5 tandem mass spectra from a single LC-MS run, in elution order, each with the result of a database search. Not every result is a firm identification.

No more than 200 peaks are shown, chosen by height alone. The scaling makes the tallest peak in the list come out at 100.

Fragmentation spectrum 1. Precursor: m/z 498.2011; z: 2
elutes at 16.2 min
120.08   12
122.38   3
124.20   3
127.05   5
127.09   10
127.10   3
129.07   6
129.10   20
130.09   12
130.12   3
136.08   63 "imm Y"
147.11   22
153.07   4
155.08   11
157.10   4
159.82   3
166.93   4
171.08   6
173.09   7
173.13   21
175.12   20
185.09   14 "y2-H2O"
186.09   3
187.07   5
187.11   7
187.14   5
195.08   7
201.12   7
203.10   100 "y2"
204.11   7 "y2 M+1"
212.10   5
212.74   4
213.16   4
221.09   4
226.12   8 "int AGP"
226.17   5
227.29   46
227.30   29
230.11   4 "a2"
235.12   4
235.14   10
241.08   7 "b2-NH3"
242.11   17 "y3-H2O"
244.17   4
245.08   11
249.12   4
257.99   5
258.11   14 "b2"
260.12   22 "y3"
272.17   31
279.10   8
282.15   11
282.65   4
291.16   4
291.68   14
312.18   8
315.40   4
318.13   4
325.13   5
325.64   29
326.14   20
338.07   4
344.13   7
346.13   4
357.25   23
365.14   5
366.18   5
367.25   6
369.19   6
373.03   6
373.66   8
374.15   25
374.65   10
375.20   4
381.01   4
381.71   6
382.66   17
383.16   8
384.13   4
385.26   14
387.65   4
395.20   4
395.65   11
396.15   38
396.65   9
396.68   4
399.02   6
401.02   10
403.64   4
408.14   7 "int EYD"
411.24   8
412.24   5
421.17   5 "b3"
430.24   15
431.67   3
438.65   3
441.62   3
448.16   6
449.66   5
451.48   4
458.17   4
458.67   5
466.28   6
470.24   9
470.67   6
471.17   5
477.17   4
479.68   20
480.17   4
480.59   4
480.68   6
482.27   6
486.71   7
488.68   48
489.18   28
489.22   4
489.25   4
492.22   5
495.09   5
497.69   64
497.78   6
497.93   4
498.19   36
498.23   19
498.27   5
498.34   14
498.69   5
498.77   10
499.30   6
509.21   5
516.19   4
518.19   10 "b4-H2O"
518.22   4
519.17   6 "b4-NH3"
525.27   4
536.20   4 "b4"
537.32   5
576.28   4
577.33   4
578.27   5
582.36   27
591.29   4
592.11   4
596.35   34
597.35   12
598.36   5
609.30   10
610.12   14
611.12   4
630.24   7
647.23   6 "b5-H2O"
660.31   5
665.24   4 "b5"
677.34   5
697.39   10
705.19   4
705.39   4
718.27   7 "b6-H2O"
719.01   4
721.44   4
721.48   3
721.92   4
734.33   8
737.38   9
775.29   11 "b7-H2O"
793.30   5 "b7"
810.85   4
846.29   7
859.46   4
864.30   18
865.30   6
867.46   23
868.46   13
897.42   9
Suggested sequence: QEYDEAGPS
Certainty: high, 95%
Mods: none | Share of listed intensity explained: 18%

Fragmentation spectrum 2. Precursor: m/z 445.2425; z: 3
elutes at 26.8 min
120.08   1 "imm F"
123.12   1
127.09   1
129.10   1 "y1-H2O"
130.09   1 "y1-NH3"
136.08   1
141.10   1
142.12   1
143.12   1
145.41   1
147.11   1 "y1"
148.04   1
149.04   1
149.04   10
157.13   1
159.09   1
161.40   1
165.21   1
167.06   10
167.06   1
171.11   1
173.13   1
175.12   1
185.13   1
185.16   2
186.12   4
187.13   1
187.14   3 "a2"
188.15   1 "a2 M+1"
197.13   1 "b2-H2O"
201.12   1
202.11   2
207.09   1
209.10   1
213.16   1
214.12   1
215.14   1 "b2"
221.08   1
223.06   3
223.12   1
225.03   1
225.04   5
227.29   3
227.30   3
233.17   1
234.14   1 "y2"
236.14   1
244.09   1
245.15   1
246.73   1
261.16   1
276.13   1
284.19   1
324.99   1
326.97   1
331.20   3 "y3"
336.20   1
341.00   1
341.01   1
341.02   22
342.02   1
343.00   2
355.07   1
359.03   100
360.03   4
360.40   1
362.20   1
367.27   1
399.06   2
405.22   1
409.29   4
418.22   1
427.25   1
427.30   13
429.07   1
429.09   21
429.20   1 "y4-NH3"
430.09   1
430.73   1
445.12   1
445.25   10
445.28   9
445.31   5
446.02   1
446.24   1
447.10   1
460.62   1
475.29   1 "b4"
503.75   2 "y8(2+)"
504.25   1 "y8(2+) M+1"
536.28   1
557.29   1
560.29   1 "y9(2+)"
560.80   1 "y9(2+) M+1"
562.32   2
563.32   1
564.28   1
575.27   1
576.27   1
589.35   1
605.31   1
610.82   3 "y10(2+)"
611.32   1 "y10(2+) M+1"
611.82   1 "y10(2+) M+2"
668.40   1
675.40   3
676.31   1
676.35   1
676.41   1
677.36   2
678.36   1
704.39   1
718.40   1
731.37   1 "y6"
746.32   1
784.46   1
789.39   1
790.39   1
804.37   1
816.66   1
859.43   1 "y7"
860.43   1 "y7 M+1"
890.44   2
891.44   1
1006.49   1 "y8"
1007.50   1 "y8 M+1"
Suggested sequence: ITIFQERDPSK
Certainty: high, 90%
Mods: none | Share of listed intensity explained: 8% | From protein: Glyceraldehyde-3-phosphate dehydrogenase (GAPDH, P04406) | Residues: 74-84

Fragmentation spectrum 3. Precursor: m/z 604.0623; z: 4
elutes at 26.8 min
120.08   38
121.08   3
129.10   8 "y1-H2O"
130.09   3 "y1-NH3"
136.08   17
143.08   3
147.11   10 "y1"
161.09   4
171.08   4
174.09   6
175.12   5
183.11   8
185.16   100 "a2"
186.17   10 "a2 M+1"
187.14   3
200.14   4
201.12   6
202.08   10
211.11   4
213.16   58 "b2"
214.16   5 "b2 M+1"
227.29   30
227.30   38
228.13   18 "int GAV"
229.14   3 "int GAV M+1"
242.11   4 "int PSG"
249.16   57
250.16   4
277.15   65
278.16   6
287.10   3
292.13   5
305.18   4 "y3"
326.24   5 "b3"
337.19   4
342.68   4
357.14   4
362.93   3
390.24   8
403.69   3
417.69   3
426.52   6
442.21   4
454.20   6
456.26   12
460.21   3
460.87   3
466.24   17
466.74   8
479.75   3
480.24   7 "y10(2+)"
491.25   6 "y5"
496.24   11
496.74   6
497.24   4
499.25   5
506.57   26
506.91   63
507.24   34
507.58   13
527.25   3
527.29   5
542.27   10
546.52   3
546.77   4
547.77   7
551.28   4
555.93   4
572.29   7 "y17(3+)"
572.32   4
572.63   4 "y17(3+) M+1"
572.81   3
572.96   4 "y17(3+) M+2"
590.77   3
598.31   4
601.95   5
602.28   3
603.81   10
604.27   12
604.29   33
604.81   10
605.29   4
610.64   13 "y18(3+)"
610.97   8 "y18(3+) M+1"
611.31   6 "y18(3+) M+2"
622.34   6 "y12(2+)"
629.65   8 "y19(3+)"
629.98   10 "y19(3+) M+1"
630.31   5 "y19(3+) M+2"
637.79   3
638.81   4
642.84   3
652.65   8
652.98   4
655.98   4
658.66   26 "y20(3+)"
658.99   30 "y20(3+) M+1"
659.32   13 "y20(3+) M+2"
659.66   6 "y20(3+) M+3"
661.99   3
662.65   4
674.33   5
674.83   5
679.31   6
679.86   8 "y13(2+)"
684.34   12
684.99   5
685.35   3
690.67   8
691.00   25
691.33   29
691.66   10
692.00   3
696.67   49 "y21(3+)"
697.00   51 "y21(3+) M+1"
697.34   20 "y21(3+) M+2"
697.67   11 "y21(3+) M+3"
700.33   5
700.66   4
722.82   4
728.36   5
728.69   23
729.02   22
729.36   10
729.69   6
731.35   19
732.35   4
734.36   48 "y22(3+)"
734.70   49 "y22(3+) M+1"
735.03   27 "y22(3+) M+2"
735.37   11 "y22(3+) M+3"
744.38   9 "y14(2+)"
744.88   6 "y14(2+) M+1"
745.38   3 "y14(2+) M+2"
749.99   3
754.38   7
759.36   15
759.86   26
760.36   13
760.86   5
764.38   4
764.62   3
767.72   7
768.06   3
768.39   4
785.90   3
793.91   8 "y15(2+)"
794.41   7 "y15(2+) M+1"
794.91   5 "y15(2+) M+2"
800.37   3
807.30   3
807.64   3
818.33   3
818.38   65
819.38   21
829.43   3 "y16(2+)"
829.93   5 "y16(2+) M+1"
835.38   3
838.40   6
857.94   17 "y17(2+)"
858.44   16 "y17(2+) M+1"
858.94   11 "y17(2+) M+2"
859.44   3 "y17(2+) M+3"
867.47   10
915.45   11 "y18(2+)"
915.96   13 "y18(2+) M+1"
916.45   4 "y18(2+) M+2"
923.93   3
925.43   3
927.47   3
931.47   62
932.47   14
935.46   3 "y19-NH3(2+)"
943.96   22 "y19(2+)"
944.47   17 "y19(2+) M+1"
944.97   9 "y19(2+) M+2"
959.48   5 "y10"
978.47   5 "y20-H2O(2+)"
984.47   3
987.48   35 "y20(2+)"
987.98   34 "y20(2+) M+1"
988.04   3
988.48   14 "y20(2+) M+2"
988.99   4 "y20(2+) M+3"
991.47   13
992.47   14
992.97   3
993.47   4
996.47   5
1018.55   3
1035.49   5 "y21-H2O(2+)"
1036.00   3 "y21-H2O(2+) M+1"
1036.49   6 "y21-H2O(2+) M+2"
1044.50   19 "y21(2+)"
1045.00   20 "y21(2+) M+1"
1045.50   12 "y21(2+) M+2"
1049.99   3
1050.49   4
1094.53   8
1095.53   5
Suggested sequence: LVINSGN(deam)GAVEDRKPSGLNGEASK
Certainty: very high, 98%
Mods: deamidation on N7 | Share of listed intensity explained: 43% | From protein: CD44 antigen (CD44, P16070) | Residues: 682-705

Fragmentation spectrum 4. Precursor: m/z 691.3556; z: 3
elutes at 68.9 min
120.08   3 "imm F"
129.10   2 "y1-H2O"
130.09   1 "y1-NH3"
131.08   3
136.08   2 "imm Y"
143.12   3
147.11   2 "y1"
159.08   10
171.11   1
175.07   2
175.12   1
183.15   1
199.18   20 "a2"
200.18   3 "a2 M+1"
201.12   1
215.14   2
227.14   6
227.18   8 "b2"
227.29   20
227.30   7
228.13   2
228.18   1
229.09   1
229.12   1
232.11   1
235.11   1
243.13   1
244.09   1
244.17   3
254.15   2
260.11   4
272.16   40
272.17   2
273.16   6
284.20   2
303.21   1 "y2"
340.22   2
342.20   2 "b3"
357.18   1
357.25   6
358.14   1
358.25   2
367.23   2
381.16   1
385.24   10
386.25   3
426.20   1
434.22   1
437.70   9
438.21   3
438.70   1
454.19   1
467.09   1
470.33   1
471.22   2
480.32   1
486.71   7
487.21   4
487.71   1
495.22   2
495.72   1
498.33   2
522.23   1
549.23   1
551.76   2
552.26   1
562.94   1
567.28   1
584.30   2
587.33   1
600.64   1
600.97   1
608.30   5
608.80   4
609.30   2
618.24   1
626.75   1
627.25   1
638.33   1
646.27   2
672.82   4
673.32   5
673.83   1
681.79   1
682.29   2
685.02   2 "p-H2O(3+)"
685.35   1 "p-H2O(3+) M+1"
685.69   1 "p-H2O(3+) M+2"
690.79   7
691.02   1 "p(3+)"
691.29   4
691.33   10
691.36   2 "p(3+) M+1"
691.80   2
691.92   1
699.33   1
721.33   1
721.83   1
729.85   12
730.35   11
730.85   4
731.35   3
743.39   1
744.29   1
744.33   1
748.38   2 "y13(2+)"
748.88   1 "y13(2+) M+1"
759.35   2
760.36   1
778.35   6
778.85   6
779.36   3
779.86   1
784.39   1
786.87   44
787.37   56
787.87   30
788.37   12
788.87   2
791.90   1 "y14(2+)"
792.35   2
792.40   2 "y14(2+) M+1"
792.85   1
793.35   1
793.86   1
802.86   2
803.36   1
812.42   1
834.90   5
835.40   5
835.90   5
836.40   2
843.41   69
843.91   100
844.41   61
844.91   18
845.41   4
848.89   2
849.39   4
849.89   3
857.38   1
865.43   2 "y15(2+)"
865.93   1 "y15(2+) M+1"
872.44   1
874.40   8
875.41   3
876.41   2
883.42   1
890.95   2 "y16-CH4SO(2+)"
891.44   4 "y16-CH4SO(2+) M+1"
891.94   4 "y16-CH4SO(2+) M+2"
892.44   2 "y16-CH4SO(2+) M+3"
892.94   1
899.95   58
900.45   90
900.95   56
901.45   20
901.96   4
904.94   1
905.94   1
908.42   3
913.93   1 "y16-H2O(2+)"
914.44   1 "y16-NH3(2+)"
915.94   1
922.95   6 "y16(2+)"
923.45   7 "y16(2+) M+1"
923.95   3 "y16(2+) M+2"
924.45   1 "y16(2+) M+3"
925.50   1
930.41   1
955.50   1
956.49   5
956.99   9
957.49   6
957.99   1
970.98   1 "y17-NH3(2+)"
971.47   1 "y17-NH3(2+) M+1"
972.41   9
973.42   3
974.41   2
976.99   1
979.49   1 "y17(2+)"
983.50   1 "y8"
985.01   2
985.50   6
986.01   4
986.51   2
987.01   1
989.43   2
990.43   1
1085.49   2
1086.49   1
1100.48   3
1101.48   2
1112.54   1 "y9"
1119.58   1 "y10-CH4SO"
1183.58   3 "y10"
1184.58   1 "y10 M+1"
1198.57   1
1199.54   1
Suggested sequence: LIDFSAQIAEGM(ox)AYIERK via the M+1 peak
Certainty: low, 55%

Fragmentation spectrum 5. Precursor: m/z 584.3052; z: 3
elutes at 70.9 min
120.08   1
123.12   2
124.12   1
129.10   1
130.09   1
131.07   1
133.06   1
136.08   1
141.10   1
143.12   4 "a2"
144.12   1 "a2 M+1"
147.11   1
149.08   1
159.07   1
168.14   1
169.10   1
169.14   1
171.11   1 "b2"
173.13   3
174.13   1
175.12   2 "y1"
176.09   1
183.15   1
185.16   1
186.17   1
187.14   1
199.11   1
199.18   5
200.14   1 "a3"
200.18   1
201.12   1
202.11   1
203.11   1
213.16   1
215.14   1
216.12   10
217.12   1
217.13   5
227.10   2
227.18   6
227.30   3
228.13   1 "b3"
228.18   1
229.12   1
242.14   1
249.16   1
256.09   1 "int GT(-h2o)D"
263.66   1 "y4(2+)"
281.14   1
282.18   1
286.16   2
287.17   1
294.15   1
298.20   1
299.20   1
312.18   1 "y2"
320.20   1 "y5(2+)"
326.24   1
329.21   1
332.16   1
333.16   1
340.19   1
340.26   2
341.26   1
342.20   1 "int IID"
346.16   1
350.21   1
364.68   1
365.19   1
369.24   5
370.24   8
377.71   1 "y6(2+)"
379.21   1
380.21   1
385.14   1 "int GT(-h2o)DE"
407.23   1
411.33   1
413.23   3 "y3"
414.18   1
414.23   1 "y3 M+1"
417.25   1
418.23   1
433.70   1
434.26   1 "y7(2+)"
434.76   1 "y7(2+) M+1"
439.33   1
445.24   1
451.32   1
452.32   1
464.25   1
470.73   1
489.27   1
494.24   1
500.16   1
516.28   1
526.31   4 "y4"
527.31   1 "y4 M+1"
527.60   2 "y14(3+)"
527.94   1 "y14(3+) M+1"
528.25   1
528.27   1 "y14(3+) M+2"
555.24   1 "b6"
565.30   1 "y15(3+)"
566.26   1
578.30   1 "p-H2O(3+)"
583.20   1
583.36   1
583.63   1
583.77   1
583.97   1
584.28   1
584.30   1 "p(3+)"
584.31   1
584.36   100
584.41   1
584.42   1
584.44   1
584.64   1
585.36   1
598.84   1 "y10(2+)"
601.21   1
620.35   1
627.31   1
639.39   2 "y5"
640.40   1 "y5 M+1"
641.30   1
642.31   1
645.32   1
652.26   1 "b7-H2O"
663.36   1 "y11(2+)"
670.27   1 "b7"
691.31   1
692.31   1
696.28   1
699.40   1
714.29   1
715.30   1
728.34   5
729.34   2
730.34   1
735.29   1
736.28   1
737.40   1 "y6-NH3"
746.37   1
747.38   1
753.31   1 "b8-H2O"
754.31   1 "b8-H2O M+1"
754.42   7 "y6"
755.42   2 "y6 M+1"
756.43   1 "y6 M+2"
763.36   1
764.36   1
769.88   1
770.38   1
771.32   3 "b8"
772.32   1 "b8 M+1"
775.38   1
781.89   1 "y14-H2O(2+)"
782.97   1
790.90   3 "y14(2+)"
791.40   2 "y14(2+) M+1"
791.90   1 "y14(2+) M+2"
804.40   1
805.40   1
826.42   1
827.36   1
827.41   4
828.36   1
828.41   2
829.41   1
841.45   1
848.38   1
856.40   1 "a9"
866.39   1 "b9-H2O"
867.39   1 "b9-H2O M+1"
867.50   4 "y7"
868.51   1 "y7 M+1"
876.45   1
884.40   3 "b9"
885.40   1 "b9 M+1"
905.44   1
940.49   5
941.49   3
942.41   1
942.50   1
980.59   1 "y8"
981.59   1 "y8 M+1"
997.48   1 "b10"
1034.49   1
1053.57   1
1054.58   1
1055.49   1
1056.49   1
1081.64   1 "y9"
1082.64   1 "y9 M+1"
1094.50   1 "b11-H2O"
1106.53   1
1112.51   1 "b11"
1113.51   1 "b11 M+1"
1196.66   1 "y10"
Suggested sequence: GLGT(-h2o)DEDTIIDIITHR
Certainty: low, 55%
Alternative assignments: GLGTD(-h2o)EDTIIDIITHR (very low, 25%)
The peaks do not settle the modification site.
From protein: Annexin A6 (ANXA6, P08133) | Residues: 378-393

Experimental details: The sample material stems from Homo sapiens. Carotid endarterectomy specimens from symptomatic and asymptomatic patients were dissected into the maximally diseased plaque zone and adjacent marginal zones. Extracellular vesicles were isolated from each region and profiled by label-free proteomics alongside a subset of intact tissues. The aim is to see how the plaque vesicle proteome differs by symptom status and tissue region. The proteins had been digested by trypsin. Spectra were acquired by HCD fragmentation; the instrument was Orbitrap Exploris 480.